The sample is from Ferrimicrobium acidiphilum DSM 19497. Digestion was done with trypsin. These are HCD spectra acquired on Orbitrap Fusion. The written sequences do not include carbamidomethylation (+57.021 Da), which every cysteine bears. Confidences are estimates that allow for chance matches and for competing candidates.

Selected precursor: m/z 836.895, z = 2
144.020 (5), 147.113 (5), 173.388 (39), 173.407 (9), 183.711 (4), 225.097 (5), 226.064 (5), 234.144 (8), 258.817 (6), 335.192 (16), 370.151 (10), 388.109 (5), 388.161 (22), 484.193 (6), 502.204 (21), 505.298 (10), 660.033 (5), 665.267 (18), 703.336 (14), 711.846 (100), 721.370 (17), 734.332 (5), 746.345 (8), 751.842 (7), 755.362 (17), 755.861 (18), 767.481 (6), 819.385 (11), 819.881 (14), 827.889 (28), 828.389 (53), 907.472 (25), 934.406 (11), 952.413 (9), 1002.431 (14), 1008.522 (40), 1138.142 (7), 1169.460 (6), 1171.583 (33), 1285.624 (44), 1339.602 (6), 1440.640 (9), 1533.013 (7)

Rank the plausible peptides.
YSHNYTSVSEGLTSK
Estimated confidence: 0.99
Not ruled out: -

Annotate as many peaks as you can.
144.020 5 unknown
147.113 5 y1
173.388 39 unknown
173.407 9 unknown
183.711 4 unknown
225.097 5 internal-SH
226.064 5 unknown
234.144 8 y2
258.817 6 unknown
335.192 16 y3
370.151 10 b3-H2O
388.109 5 unknown
388.161 22 b3
484.193 6 b4-H2O
502.204 21 b4
505.298 10 y5
660.033 5 unknown
665.267 18 b5
703.336 14 y13-NH3++
711.846 100 y13++
721.370 17 y7
734.332 5 unknown
746.345 8 unknown
751.842 7 unknown
755.362 17 y14++
755.861 18 y14++ iso1
767.481 6 unknown
819.385 11 unknown
819.881 14 unknown
827.889 28 p-H2O++
828.389 53 p-H2O++ iso1
907.472 25 y9
934.406 11 b8-H2O
952.413 9 b8
1002.431 14 unknown
1008.522 40 y10
1138.142 7 unknown
1169.460 6 unknown
1171.583 33 y11
1285.624 44 y12
1339.602 6 unknown
1440.640 9 unknown
1533.013 7 unknown

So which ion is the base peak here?
mz=711.846; ion=y13++; description=the last 13 residues (HNYTSVSEGLTSK), charge 2+

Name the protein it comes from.
Leucine-specific-binding protein (livK, A0A0D8FQH3), residues 301 to 315.

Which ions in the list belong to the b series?
b3, b4, b5 and b8.